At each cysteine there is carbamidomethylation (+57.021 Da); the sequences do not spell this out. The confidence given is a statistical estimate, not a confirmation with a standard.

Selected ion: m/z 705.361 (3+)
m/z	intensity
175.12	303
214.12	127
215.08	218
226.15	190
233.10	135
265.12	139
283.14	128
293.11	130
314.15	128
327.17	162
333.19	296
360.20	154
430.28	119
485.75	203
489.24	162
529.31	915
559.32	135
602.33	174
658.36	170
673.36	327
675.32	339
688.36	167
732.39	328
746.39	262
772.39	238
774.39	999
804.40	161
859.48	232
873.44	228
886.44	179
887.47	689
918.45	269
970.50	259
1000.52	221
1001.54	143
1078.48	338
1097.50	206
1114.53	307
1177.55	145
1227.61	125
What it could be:
* FDRNAAVILNNNNEPVGTR (0.99)
Modified residues: none | Molecular formula: C89H144N30O30 | Theoretical neutral mass: 2113.0665 Da | Share of listed intensity explained: 52% | Taxon: Ruegeria pomeroyi | Stretches of unproven order: F1-A6, P15-V16, G17-T18
Assigned peaks:
b7	774.39
y5	529.31
b8	887.47
b6	675.32
y10	1114.53
y1	175.12
y3	333.19
a7	746.39
y7	772.39
a8	859.48
y10-NH3	1097.50
y8	886.44
y6	658.36
y11	1227.61
Likely co-fragmented peptide: MTVCNMAIEGGAR (2+, m/z 705.32): b2 233.10, y4 360.20, y5 489.24, y6 602.33, y7 673.36, y8 804.40, y9 918.45, y10 1078.48, y11 1177.55

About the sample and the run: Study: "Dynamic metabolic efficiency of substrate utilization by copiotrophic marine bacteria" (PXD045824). The study's record names Alteromonas macleodii and Ruegeria pomeroyi DSS-3. The sample: strain: DSS-3; material: cells; medium: glucose + acetate. The peptides come from proteins digested with trypsin. Spectra were acquired on Orbitrap Fusion.